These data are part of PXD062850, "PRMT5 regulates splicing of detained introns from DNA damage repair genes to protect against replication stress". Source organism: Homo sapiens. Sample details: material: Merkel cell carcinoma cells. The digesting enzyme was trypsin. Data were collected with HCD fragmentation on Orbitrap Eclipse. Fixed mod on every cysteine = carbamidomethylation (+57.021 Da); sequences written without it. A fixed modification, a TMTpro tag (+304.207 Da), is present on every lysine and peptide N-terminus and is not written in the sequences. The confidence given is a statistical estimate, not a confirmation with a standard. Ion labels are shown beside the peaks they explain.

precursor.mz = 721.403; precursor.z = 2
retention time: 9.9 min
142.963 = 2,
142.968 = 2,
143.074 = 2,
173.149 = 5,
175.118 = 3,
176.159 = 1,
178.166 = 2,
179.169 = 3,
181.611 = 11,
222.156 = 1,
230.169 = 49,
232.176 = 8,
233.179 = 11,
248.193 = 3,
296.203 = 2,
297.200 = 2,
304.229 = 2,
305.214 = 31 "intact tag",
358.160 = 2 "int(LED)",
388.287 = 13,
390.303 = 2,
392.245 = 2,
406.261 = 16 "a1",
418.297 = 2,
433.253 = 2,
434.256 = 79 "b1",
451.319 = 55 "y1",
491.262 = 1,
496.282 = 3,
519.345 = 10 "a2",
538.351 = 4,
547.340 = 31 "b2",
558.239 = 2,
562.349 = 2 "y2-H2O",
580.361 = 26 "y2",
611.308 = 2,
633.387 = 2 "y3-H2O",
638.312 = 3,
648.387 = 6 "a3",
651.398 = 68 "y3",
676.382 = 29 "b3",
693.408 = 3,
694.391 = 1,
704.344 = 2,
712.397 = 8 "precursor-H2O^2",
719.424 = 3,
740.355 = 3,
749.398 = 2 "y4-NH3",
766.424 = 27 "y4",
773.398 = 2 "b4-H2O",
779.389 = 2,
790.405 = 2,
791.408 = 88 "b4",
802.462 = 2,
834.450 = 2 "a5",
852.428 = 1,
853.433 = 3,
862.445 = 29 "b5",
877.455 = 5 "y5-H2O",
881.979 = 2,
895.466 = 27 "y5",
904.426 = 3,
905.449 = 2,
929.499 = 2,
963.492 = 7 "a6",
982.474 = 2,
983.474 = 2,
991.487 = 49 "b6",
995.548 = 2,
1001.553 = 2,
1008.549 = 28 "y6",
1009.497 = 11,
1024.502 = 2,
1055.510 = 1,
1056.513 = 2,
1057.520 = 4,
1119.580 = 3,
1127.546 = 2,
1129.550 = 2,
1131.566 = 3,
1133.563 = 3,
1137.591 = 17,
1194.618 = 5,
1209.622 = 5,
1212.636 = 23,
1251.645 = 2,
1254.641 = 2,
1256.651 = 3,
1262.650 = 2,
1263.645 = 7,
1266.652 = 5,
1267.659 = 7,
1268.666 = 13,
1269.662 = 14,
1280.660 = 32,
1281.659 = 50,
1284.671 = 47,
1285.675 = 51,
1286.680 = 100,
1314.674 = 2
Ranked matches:
1. ELEDAEK 75%
2. EIEDAEK 25%
Mass alone cannot separate the I and L versions.